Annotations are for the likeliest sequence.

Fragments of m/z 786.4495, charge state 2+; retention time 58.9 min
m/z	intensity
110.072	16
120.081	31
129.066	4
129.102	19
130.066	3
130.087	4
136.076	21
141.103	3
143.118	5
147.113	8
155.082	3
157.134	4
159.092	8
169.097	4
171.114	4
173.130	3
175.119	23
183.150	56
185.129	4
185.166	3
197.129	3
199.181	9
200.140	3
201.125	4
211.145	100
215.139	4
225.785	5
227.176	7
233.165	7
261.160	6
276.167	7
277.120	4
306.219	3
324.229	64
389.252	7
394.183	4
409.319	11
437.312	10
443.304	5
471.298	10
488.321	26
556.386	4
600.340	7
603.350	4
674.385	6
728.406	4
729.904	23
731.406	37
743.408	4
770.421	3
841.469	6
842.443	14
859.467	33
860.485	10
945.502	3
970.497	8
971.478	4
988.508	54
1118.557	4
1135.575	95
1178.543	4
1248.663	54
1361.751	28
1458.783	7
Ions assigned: 175.119 is y1+ +R, 276.167 is y2+ +T, 389.252 is y3+ +I, 488.321 is y4+ +V, 603.350 is y5+ +D, 674.385 is y6+ +A, 731.406 is y7+ +G, 859.467 is y8+ +Q, 988.508 is y9+ +E, 1135.575 is y10+ +F, 1248.663 is y11+ +L, 1361.751 is y12+ +L, 729.904 is y13++ +P, 211.145 is b2+ +IP, 324.229 is b3+ +L, 437.312 is b4+ +L, 471.298 is y4-NH3+, 842.443 is y8-NH3+, 970.497 is y9-H2O+, 971.478 is y9-NH3+, 1118.557 is y10-NH3+, 306.219 is b3-H2O+, 183.150 is a2+, 409.319 is a4+, 129.066 is int GA, 197.129 is int IT-H2O, 199.181 is int LL-CO, 215.139 is int IT, 227.176 is int LL, 233.165 is int LF-CO, 261.160 is int LF, 277.120 is int FE, 600.340 is int PLLFE, 120.081 is imm. F
Assignment: IPLLFEQGADVITR - 0.90
Chemical formula: C72H118N18O21 | Calculated monoisotopic mass: 1570.8719 Da | Bond coverage: 13 of 13 | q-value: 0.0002 | Measured neutral mass: 1570.884 Da | Stretches of unproven order: none

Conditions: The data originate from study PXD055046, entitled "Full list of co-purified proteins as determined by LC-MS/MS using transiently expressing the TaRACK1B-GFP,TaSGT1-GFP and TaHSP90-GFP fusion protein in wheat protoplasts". In terms of species, the sample is from Triticum aestivum. Sample conditions: material: protoplasts; genotype: transient expression of TaSGT1-GFP; treatment: bait TaSGT1-GFP; time: 16 h after transfection; extract: immunoprecipitation eluate. The protease here was trypsin. Fragmentation = HCD.